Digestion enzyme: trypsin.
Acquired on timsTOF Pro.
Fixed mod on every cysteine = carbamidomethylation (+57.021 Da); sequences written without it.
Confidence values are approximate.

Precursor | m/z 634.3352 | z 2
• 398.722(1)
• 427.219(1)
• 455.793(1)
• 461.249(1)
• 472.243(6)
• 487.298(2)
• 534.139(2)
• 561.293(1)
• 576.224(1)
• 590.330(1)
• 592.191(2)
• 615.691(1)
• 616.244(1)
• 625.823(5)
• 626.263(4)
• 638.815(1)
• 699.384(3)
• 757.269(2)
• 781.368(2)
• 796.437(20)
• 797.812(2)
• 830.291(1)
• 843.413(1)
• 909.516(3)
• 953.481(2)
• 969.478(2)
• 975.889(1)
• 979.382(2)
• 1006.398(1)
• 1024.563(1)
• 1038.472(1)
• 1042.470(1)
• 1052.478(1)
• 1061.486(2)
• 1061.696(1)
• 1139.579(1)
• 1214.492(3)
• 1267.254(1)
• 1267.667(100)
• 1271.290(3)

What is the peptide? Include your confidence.
KDDLPPDAQLR (99%)

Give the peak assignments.
y4 (487.298) | y6 (699.384) | y7 (796.437) | y7^2 (398.722) | y8 (909.516) | y10 (1139.579) | b4 (472.243) | b7 (781.368) | y10-H2O^2 (561.293) | precursor-NH3^2 (625.823) | precursor (1267.667)

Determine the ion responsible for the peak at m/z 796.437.
At m/z 796.437: y7, corresponding to the last 7 residues (PPDAQLR), charge 1+.

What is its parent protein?
peptidylprolyl isomerase (AM587_10015525, A0A0W8DXI8), residues 20 to 30 (not unique: other genes encoding it, 1).